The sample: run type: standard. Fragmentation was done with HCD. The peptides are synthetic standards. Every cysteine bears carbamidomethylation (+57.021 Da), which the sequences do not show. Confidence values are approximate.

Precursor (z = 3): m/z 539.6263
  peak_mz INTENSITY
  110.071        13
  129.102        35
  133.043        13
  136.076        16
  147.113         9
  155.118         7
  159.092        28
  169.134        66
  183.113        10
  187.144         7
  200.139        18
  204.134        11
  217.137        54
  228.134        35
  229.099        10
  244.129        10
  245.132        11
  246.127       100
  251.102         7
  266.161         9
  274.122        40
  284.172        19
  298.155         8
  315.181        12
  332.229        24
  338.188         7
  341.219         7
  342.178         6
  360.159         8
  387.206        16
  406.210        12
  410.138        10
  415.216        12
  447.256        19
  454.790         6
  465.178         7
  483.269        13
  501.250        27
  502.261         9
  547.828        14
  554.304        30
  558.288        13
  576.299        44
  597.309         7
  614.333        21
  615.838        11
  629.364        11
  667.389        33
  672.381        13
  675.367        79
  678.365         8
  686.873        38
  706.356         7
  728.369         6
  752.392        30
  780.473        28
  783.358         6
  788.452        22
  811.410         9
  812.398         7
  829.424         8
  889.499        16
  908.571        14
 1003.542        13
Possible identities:
1. CLININTLVEDKGK - firm, 99%
Modifications: only the fixed ones
Theoretical neutral mass: 1615.8603 Da
Explained intensity: 53%
Bonds covered: 12 of 13
Measured neutral mass: 1615.857 Da
Order not shown by the fragments: C1-L2
Peak labels:
246.127 → a(2)+
675.367 → y(6)+
576.299 → y(5)+
274.122 → b(2)+
129.102 → y(1)-H2O+
228.134 → IN internal
501.250 → b(4)+
332.229 → y(3)+
788.452 → y(7)+
614.333 → b(5)+
447.256 → y(4)+
200.139 → IN-CO internal
387.206 → b(3)+
889.499 → y(8)+
133.043 → a(1)+
1003.542 → y(9)+
672.381 → y(12)++
558.288 → y(5)-H2O+
615.838 → y(11)++
204.134 → y(2)+
244.129 → DK internal
147.113 → y(1)+
811.410 → b(7)-H2O+
829.424 → b(7)+
341.219 → LIN internal
812.398 → b(7)-NH3+
597.309 → b(5)-NH3+
338.188 → y(6)++
728.369 → b(6)+
342.178 → NIN internal